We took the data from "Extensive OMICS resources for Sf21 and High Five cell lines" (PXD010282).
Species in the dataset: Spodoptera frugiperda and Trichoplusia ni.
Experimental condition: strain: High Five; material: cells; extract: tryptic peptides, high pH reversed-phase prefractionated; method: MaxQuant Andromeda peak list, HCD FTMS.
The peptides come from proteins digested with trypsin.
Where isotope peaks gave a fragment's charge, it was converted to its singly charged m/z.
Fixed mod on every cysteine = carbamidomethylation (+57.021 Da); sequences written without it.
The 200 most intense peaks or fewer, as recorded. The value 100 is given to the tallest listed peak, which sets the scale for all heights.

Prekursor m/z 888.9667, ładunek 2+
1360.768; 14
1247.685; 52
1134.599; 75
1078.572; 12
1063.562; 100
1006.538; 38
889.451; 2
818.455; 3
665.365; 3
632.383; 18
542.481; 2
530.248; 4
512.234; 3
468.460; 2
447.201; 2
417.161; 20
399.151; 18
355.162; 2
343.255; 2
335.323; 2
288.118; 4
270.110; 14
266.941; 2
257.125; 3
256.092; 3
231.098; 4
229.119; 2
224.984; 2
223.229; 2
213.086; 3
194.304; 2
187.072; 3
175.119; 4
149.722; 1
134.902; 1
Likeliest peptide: DATEILAGPMITFIER, probability 99%
Modifications: none
Chemical formula: C79H129N19O25S
Theoretical neutral mass: 1775.9128 Da
Error: +3.4 ppm
Cleavages seen: 9 of 15
Protein: Conserved oligomeric Golgi complex subunit 3 (LOC113496363, A0A7E5VSN1)
Residues: 665-680
Species: Trichoplusia ni
Measured neutral mass: 1775.919 Da
Peak identities:
m/z 1063.562: y9
m/z 1134.599: y10
m/z 1247.685: y11
m/z 1006.538: y8
m/z 417.161: b4
m/z 399.151: b4-H2O
m/z 270.110: b3-H2O
m/z 1360.768: y12
m/z 530.248: b5
m/z 175.119: y1
m/z 231.098: TE internal
m/z 288.118: b3
m/z 213.086: TE-H2O internal
m/z 512.234: b5-H2O
m/z 187.072: b2
m/z 665.365: y5